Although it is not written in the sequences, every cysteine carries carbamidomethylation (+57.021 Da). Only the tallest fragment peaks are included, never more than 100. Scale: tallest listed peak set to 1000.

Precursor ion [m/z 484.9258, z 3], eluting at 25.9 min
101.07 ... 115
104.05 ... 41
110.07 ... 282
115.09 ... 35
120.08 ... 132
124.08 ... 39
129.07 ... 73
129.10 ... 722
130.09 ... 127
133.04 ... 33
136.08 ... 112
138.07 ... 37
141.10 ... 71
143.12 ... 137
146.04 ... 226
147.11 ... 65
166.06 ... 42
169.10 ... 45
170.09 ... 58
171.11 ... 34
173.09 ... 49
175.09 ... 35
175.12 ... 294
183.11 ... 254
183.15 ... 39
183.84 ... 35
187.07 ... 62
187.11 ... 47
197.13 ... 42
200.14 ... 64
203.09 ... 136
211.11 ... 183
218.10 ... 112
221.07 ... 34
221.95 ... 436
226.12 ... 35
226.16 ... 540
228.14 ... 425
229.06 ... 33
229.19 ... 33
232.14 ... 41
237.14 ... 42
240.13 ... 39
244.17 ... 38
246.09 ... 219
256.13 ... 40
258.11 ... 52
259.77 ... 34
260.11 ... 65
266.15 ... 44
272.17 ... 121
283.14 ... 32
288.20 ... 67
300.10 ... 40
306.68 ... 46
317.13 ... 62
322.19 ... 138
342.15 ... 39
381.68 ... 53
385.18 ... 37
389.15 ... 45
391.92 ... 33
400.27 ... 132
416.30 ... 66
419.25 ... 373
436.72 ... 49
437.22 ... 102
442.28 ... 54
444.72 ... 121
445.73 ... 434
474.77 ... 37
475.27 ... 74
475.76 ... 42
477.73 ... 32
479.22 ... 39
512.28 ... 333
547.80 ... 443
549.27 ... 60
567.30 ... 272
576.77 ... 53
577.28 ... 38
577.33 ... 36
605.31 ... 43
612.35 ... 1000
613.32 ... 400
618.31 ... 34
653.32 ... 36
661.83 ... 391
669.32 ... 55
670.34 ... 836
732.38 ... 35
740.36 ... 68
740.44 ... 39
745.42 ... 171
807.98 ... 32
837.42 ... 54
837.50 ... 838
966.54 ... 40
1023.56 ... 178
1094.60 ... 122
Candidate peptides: {"INMAGEPKPDRPK": "confident, 99%"}
Modified residues: none
Cleavages seen: 11 of 12
From protein: RNA-binding protein Raly (RALY, Q9UKM9)
Protein's organism: Homo sapiens
Order taken from the database: P9-D10
Peak assignments: 101.07 (internal-AG-CO), 104.05 (imm. M), 129.07 (internal-AG), 129.10 (y1-H2O), 130.09 (y1-NH3), 147.11 (y1), 175.09 (internal-MA-CO), 187.07 (internal-GE), 200.14 (a2), 203.09 (internal-MA), 211.11 (b2-NH3), 218.10 (internal-NM-CO), 226.16 (y2-H2O), 228.14 (b2), 244.17 (y2), 246.09 (internal-NM), 258.11 (internal-AGE), 260.11 (internal-MAG), 306.68 (y5(2+)), 317.13 (internal-NMA), 342.15 (b3-NH3), 389.15 (internal-MAGE), 400.27 (y3), 419.25 (y7(2+)), 474.77 (y8-H2O(2+)), 512.28 (y9(2+)), 547.80 (y10(2+)), 605.31 (b11(2+)), 612.35 (y5), 613.32 (y11(2+)), 661.83 (y12-NH3(2+)), 670.34 (y12(2+)), 740.44 (y6), 837.50 (y7), 966.54 (y8), 1023.56 (y9), 1094.60 (y10)

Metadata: Source species: Homo sapiens. Experimental condition: material: bladder tissue; method: LC-MS/MS, Q Exactive HF. Fragmented by HCD.